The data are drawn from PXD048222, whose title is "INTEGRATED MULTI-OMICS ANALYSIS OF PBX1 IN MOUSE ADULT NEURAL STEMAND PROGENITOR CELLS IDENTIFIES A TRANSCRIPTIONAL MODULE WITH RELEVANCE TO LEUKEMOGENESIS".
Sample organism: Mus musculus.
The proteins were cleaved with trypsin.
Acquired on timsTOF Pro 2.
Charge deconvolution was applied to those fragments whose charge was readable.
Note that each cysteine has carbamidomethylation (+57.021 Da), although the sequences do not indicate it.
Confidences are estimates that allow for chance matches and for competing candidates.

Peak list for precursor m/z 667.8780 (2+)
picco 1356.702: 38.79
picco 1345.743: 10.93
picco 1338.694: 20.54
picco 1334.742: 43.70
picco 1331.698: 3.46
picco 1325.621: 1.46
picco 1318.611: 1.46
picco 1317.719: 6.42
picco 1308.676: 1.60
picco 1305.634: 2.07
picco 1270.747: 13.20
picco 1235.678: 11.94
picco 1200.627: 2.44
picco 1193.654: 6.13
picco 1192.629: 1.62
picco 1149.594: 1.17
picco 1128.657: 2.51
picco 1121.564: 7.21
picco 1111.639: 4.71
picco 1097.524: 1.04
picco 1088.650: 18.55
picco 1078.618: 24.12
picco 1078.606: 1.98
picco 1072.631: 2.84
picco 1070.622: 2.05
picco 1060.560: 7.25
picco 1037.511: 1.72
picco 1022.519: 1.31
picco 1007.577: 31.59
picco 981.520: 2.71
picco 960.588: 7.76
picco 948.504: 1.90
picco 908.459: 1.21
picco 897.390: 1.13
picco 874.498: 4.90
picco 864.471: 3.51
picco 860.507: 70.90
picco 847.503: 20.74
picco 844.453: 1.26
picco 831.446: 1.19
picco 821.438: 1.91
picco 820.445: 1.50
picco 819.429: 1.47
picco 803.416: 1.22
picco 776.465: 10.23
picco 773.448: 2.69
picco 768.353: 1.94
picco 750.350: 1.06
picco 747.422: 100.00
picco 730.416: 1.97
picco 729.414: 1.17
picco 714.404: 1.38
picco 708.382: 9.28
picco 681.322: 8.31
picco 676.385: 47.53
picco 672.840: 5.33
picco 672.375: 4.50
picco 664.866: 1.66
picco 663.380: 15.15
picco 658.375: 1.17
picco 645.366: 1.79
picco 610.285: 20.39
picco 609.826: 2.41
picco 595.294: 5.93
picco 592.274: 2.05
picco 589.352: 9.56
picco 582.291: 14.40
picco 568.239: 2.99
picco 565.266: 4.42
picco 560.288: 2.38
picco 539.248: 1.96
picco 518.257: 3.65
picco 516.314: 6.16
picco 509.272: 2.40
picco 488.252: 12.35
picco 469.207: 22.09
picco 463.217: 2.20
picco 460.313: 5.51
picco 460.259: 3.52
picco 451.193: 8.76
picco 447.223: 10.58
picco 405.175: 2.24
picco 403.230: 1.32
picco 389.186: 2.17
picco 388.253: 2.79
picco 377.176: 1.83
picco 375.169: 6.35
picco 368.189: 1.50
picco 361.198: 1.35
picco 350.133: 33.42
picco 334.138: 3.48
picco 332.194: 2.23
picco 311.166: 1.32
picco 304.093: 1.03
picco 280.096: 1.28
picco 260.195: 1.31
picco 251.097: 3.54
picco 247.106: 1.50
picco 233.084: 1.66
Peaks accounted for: 388.253 (y4), 516.314 (y5 +Q), 663.380 (y6 +F), 332.194 (y6 2+), 776.465 (y7 +L), 847.503 (y8 +A), 960.588 (y9 +L), 1088.650 (y10 +Q), 1235.678 (y11 +M(ox)), 375.169 (b3 +VM(ox)Q), 488.252 (b4 +L), 672.375 (b6 +AL), 609.826 (y11-NH3 2+), 460.259 (a4), 1334.742 (prec)
Putative peptide: VM(ox)QLALFQGIAK
Conf.: 90%
Mods: oxidation on M2; Elemental formula: C61H103N15O16S; Calculated mass: 1333.7428 Da; Error: -1.0 ppm; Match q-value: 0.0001; Protein's organism: Mus musculus